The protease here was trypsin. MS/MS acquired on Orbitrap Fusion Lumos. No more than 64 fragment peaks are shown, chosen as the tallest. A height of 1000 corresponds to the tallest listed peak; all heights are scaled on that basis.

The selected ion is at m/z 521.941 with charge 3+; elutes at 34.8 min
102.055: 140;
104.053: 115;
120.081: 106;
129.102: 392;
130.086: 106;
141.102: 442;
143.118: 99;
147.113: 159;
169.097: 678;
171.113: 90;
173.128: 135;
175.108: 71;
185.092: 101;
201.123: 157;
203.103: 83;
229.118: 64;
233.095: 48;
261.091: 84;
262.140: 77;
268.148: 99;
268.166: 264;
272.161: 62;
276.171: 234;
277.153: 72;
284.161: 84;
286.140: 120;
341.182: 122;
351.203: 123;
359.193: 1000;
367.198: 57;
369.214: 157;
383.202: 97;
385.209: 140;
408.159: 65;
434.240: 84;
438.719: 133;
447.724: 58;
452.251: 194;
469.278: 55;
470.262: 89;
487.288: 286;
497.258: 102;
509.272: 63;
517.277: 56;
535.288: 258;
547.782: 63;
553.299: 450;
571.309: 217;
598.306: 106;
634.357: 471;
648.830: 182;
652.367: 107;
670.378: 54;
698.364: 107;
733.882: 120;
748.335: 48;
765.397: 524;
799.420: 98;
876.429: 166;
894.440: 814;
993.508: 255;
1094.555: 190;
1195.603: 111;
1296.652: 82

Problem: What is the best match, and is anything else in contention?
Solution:
1) PAVTTTVEMFKPDK (prob. 99%)

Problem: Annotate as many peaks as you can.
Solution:
imm(E) 102.055
imm(M) 104.053
imm(F) 120.081
y1-18 129.102
y1-17 130.086
a2 141.102
int AV-28 143.118
y1 147.113
b2 169.097
int AV 171.113
int VT-28 173.128
int TT-28 175.108
int TT-18 185.092
int VT 201.123
int TT 203.103
int VE 229.118
int EM-28 233.095
int EM 261.091
y2 262.140
b3 268.166
int AVT 272.161
int FK 276.171
y3-18 341.182
b4-18 351.203
y3 359.193
b4 369.214
y6^2 383.202
int EMF 408.159
y7-18^2 438.719
y7^2 447.724
b5-18 452.251
y4-18 469.278
b5 470.262
y4 487.288
y8^2 497.258
y9^2 547.782
b6-18 553.299
b6 571.309
y10^2 598.306
y5 634.357
y11^2 648.830
b7-18 652.367
b7 670.378
y12^2 698.364
y13^2 733.882
y6 765.397
b8 799.420
y7-18 876.429
y7 894.440
y8 993.508
y9 1094.555
y10 1195.603
y11 1296.652